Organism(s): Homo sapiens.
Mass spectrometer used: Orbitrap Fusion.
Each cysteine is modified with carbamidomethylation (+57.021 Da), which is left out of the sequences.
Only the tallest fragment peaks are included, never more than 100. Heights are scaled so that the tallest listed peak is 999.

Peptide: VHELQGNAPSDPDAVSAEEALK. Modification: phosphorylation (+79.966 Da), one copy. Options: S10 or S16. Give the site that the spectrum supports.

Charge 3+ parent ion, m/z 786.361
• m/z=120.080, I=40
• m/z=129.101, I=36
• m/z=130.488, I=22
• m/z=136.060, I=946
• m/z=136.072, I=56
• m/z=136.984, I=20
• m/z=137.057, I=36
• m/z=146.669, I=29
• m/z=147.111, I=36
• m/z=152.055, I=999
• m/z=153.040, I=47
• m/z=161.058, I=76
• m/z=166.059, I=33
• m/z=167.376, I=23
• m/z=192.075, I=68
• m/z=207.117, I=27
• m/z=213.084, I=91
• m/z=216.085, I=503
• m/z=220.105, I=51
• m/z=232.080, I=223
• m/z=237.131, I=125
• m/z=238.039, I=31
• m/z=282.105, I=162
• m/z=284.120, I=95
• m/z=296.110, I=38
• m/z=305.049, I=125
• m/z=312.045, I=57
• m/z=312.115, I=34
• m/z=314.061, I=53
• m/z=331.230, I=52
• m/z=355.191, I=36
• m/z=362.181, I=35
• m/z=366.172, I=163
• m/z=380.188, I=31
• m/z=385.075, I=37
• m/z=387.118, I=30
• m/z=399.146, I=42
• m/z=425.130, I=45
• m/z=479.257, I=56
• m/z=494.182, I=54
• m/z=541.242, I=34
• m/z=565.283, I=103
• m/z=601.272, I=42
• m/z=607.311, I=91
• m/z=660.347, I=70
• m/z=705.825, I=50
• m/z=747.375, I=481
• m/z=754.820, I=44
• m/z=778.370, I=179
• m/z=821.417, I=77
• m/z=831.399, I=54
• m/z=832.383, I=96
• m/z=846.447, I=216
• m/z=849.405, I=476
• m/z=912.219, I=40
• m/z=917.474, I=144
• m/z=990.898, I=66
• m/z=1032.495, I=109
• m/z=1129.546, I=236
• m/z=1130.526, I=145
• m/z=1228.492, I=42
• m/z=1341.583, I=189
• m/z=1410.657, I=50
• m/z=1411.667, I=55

Position of the modification: S10. Written out: VHELQGNAPS(ph)DPDAVSAEEALK. The ion evidence from y7 at 747.375, y8 at 846.447 and y9 at 917.474 matches a modified S10 and not a modification on S16.

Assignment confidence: 99%
Annotation: y1-H2O at 129.101, y1 at 147.111, b2 at 237.131, internal PDA at 284.120, y3 at 331.230, internal HEL-H2O at 362.181, b3 at 366.172, internal HEL at 380.188, internal DPDA at 399.146, b4 at 479.257, y11^2 at 565.283, b5 at 607.311, y6 at 660.347, y14-H3PO4^2 at 705.825, y7 at 747.375, y14^2 at 754.820, b7 at 778.370, a8 at 821.417, b8-H2O at 831.399, b8-NH3 at 832.383, y8 at 846.447, b8 at 849.405, y9 at 917.474, y10 at 1032.495, y11 at 1129.546, b11-H3PO4 at 1130.526, b11 at 1228.492, y14-H3PO4 at 1410.657, y14-H3PO4+i at 1411.667